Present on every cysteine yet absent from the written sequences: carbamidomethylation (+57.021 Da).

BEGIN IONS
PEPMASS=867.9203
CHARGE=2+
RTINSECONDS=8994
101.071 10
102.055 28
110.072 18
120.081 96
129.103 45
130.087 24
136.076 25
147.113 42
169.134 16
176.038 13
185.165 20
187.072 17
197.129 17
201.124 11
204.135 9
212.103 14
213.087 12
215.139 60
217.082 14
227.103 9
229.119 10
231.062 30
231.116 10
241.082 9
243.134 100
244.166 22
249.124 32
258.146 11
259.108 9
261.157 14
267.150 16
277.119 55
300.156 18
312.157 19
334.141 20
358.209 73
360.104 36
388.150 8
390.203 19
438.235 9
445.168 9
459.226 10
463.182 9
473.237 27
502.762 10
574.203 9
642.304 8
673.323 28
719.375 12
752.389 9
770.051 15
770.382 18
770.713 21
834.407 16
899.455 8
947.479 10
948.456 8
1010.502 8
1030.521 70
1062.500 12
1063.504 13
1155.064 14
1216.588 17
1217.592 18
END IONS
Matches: {"IEFEGQ[+0.9840]PVDFVDPNK": "99%"}
Matched intensity: 66%
Bonds covered: 10 of 14
Species: Homo sapiens
Neutral mass: 1733.826 Da
Stretches of unproven order: I1-E2, G5-Q6, P7-V8, F10-V11
Ions assigned:
m/z 102.055: E immonium
m/z 120.081: F immonium
m/z 129.103: y1-H2O
m/z 130.087: y1-NH3
m/z 147.113: y1
m/z 169.134: PV-CO internal
m/z 187.072: EG internal
m/z 197.129: PV internal
m/z 212.103: PN internal
m/z 213.087: DP internal
m/z 215.139: a2
m/z 227.103: Q[+0.9840]P internal
m/z 243.134: b2
m/z 249.124: EF-CO internal
m/z 259.108: EF-H2O internal
m/z 261.157: y2
m/z 277.119: EF internal
m/z 312.157: PVD internal
m/z 334.141: FEG internal
m/z 358.209: y3
m/z 390.203: b3
m/z 459.226: PVDF internal
m/z 463.182: EFEG internal
m/z 473.237: y4
m/z 673.323: y12^2
m/z 719.375: y6
m/z 834.407: y7
m/z 1030.521: y9
m/z 1216.588: y11
m/z 1217.592: y11 iso1

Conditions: The sample under study is from Homo sapiens. Recorded for this sample: method: Q Exactive, LC-MS/MS. The protease here was trypsin. Tandem mass spectra were obtained by HCD.